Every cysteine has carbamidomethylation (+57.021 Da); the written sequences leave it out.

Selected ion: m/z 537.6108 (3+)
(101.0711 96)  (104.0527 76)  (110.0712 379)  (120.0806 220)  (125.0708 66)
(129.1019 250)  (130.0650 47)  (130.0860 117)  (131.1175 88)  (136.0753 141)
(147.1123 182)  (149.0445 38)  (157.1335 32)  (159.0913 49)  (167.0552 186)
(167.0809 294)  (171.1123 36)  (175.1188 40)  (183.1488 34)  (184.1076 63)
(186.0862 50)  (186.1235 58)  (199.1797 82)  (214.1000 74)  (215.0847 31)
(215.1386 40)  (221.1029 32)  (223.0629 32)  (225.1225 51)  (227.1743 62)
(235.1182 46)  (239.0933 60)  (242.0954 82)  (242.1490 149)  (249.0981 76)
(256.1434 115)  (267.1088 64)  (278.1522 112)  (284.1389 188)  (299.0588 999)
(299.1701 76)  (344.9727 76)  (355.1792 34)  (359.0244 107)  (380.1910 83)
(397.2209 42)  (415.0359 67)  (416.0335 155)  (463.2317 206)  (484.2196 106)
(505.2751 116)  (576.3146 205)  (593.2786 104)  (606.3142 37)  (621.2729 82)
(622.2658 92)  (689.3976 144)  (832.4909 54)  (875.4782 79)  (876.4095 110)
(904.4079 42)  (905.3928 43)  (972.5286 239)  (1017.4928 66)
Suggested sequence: QMLEHPWIIGQMK
Match confidence: 98%
Mods: none | Theoretical neutral mass: 1609.8109 Da | Error: -0.2 ppm | Explained intensity: 40% | Cleavages seen: 7 of 12 | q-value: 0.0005 | Order not shown by the fragments: Q1-H5, G10-Q11
Fragment assignments: a1+ 101.07, immonium M 104.05, immonium H 110.07, y1-H2O+ 129.10, y1-NH3+ 130.09, y1+ 147.11, immonium W 159.09, b2-H2O+ 242.10, y2+ 278.15, IGQ internal 299.17, b3-H2O+ 355.18, LEH internal 380.19, PWI internal 397.22, y4+ 463.23, b4-H2O+ 484.22, y5+ 576.31, b5-H2O+ 621.27, b5-NH3+ 622.27, y6+ 689.40, y7+ 875.48, b7-H2O+ 904.41, b7-NH3+ 905.39, y8+ 972.53, b8-H2O+ 1017.49

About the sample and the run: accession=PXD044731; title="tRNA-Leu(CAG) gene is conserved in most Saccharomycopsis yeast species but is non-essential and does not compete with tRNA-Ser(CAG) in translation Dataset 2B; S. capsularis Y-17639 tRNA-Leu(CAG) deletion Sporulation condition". Biological source: Saccharomycopsis capsularis. The sample: strain: NRRL Y-17639; genotype: tRNA-Leu(CAG) deletion; material: cells; treatment: sporulation condition; medium: YM agar; time: 24 days at 25 °C. The peptides result from digestion with trypsin. The experiment used Q Exactive as its mass spectrometer. Peaks come from MaxQuant's processed lists, in which most multiply charged fragments are given as 1+.